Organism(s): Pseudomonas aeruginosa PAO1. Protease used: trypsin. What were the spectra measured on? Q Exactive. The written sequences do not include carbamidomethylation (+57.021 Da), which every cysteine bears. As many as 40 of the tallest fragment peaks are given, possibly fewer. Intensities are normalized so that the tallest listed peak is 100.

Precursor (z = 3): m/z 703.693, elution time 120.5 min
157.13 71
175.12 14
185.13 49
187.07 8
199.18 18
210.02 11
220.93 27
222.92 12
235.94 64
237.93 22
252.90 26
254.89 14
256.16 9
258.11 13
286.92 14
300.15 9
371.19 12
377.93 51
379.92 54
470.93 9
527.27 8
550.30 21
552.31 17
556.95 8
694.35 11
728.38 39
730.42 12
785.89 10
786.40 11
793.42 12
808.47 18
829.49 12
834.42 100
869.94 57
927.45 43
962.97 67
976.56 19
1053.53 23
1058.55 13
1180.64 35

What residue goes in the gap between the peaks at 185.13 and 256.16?
Difference 71.03, in line with alanine (A) (residue mass 71.04).

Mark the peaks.
y1 +R at 175.12, y4 +TYL at 552.31, y8 2+ at 550.30, y12 2+ at 728.38, y13 2+ +D at 785.89, y14 2+ +P at 834.42, y15 2+ +A at 869.94, y16 2+ +D at 927.45, y17 2+ +A at 962.97, b2 +AL at 185.13, b3 +A at 256.16, b4 +D at 371.19, a2 at 157.13, internal AD at 187.07, internal ADA at 258.11, internal LAD at 300.15, y13 2+ iso1 at 786.40

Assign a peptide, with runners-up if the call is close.
ALADAPDAVADLYRDTYLR (high, 99%)

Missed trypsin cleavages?
The enzyme failed to cut after R14, giving a count of 1.

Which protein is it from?
Probable short chain dehydrogenase (PA3330, Q9HYR5), residues 209 to 227.